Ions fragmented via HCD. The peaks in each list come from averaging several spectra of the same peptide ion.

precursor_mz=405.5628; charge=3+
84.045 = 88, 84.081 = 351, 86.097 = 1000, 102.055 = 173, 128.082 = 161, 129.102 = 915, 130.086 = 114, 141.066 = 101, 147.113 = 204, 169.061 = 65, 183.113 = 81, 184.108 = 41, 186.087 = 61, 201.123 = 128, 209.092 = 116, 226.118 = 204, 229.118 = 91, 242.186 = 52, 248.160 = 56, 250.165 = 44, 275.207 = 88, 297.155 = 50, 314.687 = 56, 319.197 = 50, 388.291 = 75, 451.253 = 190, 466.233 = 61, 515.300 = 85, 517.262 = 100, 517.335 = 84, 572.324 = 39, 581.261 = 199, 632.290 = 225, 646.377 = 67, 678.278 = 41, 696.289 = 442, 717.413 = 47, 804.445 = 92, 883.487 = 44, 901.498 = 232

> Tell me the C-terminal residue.
The residue is lysine (K).

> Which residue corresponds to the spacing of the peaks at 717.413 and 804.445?
The separation is 87.032, consistent with serine (S) at residue mass 87.032.

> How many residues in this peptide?
11 residues in total.

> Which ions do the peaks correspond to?
m/z 84.05: immonium E-H2O
m/z 84.08: immonium K-NH3
m/z 86.10: immonium L/I
m/z 102.06: immonium E
m/z 129.10: y1-H2O
m/z 130.09: y1-NH3
m/z 147.11: y1
m/z 169.06: b2-NH3
m/z 186.09: b2
m/z 242.19: int. LK
m/z 250.17: y4-H2O++
m/z 275.21: y2
m/z 297.16: b3-NH3
m/z 314.69: y5-H2O++
m/z 388.29: y3
m/z 451.25: y8++
m/z 515.30: y9++
m/z 517.34: y4
m/z 572.32: y10++
m/z 646.38: y5
m/z 717.41: y6
m/z 804.45: y7
m/z 883.49: y8-H2O
m/z 901.50: y8

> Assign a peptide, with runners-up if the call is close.
ANKPSAEELKK
ID confidence: 99%

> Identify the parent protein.
Peptide methionine sulfoxide reductase MsrB (msrB, P0A746), residues 2 to 12.